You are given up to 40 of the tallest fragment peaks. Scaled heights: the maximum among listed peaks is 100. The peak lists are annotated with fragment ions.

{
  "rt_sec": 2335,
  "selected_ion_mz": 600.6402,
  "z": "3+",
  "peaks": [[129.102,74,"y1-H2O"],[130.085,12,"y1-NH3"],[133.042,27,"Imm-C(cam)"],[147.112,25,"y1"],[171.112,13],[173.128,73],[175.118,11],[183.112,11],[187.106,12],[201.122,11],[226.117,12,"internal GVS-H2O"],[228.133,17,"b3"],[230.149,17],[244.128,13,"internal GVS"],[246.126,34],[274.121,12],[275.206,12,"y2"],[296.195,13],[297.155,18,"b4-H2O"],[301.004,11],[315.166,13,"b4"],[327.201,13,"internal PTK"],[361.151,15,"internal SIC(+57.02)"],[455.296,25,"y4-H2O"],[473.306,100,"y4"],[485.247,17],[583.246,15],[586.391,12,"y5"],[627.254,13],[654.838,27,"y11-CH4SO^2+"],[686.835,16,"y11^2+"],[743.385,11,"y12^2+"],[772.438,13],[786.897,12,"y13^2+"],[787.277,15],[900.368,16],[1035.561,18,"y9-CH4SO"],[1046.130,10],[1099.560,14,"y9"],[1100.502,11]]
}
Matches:
* AGVSIC(+57.02)IDNM(+15.99)HIPTKK [99%]
Monoisotopic mass: 1798.9070 Da; Precursor error: -4.6 ppm; Explained intensity: 60%; Backbone bonds with an ion: 8 of 15; From protein: DNA-directed RNA polymerase subunit beta' (rpoC, A0A0K2G9J9); Location: 623-638; Precursor neutral mass: 1798.899 Da; Stretches of unproven order: A1-V3, C6-I7, D8-H11, P13-T14

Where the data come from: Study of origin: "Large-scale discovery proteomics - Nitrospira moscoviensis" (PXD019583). The analysed material came from Nitrospira moscoviensis. Sample details: run type: fraction series; strain: M-1; genome: NZ_CP011801.1; material: cells; medium: NOB mineral salts medium with nitrite; setting: membrane bioreactor, steady state; extract: soluble protein fraction, high pH reversed-phase fractionated; fraction: high pH fraction 6. Digestion enzyme: trypsin. Instrument used: Q Exactive.